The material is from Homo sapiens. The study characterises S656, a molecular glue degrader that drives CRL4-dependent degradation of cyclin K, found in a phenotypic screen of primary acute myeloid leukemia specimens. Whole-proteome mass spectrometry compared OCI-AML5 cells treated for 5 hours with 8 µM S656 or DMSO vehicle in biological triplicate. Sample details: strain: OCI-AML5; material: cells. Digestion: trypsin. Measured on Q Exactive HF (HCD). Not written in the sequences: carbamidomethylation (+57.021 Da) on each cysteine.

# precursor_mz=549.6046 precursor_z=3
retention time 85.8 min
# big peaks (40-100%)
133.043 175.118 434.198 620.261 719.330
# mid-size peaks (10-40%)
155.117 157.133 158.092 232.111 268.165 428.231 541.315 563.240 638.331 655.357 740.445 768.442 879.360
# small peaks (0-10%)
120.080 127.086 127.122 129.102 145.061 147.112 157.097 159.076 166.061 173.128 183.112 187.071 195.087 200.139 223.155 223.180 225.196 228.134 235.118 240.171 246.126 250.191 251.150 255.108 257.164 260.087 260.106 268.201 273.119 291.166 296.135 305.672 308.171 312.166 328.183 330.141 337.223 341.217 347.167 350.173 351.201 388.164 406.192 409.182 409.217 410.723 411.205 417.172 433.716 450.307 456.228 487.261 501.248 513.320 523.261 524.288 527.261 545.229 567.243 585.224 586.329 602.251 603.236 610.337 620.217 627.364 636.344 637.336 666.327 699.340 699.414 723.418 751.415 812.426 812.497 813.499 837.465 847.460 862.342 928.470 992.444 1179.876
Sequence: (+26)-KLCLNICVGESGDR
Probability: 0.90
Could also be: n/a
Bonds covered: 12 of 13
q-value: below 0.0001
Neutral mass: 1645.792 Da
Marked peaks:
127.122: a1
129.102: int(VG-CO)
133.043: imm. C(cam)
145.061: int(SG)
155.117: b1
157.097: int(VG)
158.092: y1-NH3
159.076: int(GE-CO)
175.118: y1
187.071: int(GE)
200.139: int(LN-CO)
228.134: int(LN)
232.111: int(CV-CO)
250.191: b2-H2O
260.087: int(SGD)
260.106: int(CV)
268.201: b2
273.119: y2-NH3
328.183: b5^2+
330.141: y3-NH3
341.217: int(LNI)
347.167: y3
388.164: int(CLN)
411.205: b3-NH3
417.172: y4-NH3
428.231: b3
434.198: y4
456.228: b7-NH3^2+
501.248: int(LCLN)
513.320: a4
524.288: b4-NH3
541.315: b4
545.229: y5-H2O
563.240: y5
602.251: y6-H2O
603.236: y6-NH3
620.261: y6
627.364: a5
638.331: b5-NH3
655.357: b5
719.330: y7
740.445: a6
751.415: b6-NH3
768.442: b6
862.342: y8-NH3
879.360: y8
928.470: b7
992.444: y9